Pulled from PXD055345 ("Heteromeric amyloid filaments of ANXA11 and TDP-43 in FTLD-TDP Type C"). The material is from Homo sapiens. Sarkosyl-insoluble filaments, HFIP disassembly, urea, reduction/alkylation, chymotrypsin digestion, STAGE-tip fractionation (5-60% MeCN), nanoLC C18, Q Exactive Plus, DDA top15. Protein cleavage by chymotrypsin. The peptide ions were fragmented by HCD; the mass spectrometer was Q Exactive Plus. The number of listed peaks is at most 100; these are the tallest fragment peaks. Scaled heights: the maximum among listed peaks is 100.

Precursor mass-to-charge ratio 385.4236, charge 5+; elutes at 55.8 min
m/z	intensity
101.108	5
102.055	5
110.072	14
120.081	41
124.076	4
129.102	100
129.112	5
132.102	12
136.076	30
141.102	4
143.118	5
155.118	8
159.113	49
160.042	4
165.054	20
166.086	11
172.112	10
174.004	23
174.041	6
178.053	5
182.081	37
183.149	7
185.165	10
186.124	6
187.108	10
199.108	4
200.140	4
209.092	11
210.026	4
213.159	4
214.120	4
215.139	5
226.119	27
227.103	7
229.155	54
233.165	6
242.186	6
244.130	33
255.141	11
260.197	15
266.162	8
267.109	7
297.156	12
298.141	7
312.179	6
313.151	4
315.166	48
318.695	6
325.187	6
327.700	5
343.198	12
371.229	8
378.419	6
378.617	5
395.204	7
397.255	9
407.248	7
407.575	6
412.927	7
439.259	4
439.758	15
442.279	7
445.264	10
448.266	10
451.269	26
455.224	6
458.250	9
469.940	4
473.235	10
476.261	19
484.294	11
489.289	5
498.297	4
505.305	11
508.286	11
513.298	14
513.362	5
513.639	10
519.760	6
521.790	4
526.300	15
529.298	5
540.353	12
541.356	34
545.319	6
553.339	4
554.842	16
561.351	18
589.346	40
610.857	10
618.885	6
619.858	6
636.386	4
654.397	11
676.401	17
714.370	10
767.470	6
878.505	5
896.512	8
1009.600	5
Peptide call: KDAASVDKVLELKEHKL (very strong, 99%)
Mods: none
Calculated monoisotopic mass: 1922.0837 Da
Mass error: -1.1 ppm
Matched intensity: 37%
Bonds covered: 15 of 16
Protein match: Heterogeneous nuclear ribonucleoprotein D-like (HNRNPDL, O14979)
Order taken from the database: K1-D2
Annotated peaks: 132.10: y1 | 260.20: y2 | 397.26: y3 | 526.30: y4 | 654.40: y5 | 327.70: y5++ | 767.47: y6 | 896.51: y7 | 1009.60: y8 | 505.31: y8++ | 554.84: y9++ | 618.89: y10++ | 412.93: y10+++ | 676.40: y11++ | 451.27: y11+++ | 484.29: y12+++ | 513.30: y13+++ | 244.13: b2 | 315.17: b3 | 473.24: b5 | 343.20: b10+++ | 242.19: y2-H2O | 508.29: y4-H2O | 255.14: y4-NH3++ | 636.39: y5-H2O | 318.70: y5-H2O++ | 878.51: y7-H2O | 439.76: y7-H2O++ | 226.12: b2-H2O | 227.10: b2-NH3 | 297.16: b3-H2O | 298.14: b3-NH3 | 455.22: b5-H2O | 101.11: a1 | 371.23: ELK internal | 395.20: KEH internal | 102.06: imm E | 110.07: imm H